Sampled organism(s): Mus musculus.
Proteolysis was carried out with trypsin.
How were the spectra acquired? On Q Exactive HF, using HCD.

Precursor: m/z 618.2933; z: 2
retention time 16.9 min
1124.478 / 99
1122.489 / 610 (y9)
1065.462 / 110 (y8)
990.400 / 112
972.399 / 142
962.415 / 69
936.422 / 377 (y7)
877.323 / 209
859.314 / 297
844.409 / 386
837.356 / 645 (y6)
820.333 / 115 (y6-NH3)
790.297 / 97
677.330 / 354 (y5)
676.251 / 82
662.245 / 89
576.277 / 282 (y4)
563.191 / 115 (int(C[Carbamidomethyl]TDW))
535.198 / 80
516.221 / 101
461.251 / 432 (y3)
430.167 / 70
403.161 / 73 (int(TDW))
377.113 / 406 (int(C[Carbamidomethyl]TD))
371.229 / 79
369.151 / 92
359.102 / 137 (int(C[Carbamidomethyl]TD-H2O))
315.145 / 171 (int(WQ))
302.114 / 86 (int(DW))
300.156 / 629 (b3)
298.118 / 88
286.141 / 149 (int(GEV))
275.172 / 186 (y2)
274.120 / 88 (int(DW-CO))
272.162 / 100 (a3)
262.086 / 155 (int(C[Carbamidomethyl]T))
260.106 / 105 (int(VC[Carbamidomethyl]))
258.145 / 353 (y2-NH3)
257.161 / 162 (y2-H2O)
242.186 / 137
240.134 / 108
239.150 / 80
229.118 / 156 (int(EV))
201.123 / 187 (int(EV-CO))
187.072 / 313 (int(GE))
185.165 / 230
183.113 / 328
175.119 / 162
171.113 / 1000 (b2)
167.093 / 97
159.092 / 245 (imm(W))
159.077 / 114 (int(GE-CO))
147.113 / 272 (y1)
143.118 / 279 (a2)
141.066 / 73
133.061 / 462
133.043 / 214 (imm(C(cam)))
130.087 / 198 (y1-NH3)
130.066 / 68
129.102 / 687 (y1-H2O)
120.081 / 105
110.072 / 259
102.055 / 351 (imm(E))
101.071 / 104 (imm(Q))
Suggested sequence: IGEVC[Carbamidomethyl]TDWQK
Confidence in the match: high
Chemical formula: C53H82N14O18S
Calculated mass: 1234.5652 Da
Precursor mass error: +5.5 ppm
Bond coverage: 9 of 9
Organism: Mus musculus
Termini: one end was not made by the enzyme
Stretches of unproven order: none